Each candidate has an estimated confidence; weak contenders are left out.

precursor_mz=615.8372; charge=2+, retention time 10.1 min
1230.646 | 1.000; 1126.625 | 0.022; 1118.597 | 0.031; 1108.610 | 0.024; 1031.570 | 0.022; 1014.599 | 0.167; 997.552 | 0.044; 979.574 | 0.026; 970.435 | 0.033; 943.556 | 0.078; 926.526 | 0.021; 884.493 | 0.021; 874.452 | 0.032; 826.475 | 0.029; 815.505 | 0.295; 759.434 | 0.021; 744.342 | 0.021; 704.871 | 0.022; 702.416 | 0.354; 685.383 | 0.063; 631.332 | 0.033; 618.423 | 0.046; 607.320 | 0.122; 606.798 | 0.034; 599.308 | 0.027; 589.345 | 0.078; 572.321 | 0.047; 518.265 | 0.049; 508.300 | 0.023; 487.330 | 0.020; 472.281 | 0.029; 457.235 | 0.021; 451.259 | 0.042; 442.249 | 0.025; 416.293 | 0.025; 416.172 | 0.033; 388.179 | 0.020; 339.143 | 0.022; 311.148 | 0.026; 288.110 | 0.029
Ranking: {"SEAQINTAKRL": "almost certain, 99%"}
PTMs: none
Elemental formula: C51H91N17O18
Calculated monoisotopic mass: 1229.6728 Da
Mass error: -10.5 ppm
Matched intensity: 41%
Backbone bonds with an ion: 7 of 10
Protein: Probable ATP-dependent RNA helicase DDX27 (DDX27, Q96GQ7)
Taxon: Homo sapiens
Order not shown by the fragments: N6-T7, K9-L11
Ions assigned: a4 at 388.179 | b4 at 416.172 | y3 at 416.293 | int QINT at 457.235 | y8²⁺ at 472.281 | y4 at 487.330 | y10²⁺ at 572.321 | precursor-NH3²⁺ at 607.320 | y6 at 702.416 | b7 at 744.342 | y7 at 815.505 | y8-NH3 at 926.526 | y8 at 943.556 | y9 at 1014.599

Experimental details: Organism(s): Homo sapiens. Experimental condition: material: pleural effusion cells; clinical group: epithelioid malignant pleural mesothelioma; extract: HLA class I peptides (W6/32 immunoprecipitation). Sample preparation did not include digestion with a protease. The mass spectrometer was Bruker Daltonics timsTOF series.